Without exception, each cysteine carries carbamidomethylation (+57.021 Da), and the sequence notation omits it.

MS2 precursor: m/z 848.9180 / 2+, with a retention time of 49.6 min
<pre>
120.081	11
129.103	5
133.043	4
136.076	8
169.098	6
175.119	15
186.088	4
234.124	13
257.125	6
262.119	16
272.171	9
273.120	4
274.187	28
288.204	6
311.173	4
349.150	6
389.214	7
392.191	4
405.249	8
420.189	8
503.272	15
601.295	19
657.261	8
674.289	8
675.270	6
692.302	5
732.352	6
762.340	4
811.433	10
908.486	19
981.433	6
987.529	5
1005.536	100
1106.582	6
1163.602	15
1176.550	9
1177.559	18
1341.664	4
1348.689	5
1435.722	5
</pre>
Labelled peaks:
120.081: imm. F
175.119: y1
186.088: GQ internal
234.124: a2
262.119: b2
273.120: SGQ internal
274.187: y2
349.150: b3
389.214: y3
405.249: PPPI internal
420.189: FSGQ internal
503.272: y9^2+
601.295: y5
674.289: b7-18
675.270: b7-17
692.302: b7
811.433: y7
908.486: y8
987.529: y9-18
1005.536: y9
1106.582: y10
1163.602: y11
1348.689: y13
1435.722: y14
Candidate: NFSGQGTPPPIPDDVR (confidence 0.99)
PTMs: none
Intensity explained: 76%
Bond coverage: 11 of 15
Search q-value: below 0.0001
Protein: Phosphoribosylaminoimidazole-succinocarboxamide synthase (purC, Q1DAL4)
Protein's organism: Myxococcus xanthus
Precursor neutral mass: 1695.821 Da

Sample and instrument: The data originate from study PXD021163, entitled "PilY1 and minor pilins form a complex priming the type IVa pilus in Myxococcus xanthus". Origin (species): Myxococcus xanthus DK 1622. Cells lysed in 2% SLS at 95 °C, reduced (TCEP), alkylated (iodoacetamide), acetone precipitated, trypsin digested, C18 desalted; nanoLC C18 120 min gradient on Q Exactive Plus, data-dependent MS/MS, label-free quantification (iBAQ). Sample conditions: strain: DK1622 derivative. The proteins underwent trypsin digestion.